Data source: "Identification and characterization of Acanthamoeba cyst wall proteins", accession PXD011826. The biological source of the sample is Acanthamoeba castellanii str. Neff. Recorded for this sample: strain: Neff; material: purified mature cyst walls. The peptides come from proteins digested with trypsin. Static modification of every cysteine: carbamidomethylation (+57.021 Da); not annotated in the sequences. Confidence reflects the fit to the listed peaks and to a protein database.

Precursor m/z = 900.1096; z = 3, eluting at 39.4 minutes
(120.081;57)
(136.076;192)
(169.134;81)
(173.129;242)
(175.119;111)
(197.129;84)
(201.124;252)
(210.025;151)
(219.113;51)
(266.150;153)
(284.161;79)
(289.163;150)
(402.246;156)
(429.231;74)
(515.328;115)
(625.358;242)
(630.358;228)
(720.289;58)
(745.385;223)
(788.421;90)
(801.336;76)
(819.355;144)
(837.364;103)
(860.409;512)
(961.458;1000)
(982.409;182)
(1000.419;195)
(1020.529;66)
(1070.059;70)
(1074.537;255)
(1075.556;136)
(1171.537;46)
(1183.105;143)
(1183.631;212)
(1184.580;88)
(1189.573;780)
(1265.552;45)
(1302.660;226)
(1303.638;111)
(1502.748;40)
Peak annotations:
y1+ +R: 175.119
y2+ +N: 289.163
y3+ +I: 402.246
y4+ +I: 515.328
y5+ +D: 630.358
y6+ +D: 745.385
y7+ +D: 860.409
y8+ +T: 961.458
y9+ +I: 1074.537
y10+ +D: 1189.573
y11+ +L: 1302.660
b2+ +TV: 201.124
b8+: 837.364
b9+ +Y: 1000.419
b7-H2O+: 720.289
b8-H2O+: 819.355
b9-H2O+: 982.409
a2+: 173.129
int PV-CO: 169.134
int PV: 197.129
int PVS-H2O: 266.150
int PVS: 284.161
int PVSLLD: 625.358
imm(Y): 136.076
Proposed peptides:
- TVYDDGSVYPVSLLDITDDDIINR (confidence 0.99)
Elemental formula: C118H184N28O44; Monoisotopic mass: 2697.3021 Da; Intensity explained: 80%; Bonds covered: 14 of 23; Protein: Ribosomal protein L10, putative (ACA1_271380, L8GPQ3); Position in protein: 192-215; Neutral mass: 2697.307 Da; Residues whose order the peaks leave open: T1-V2, Y3-V8, P10-L13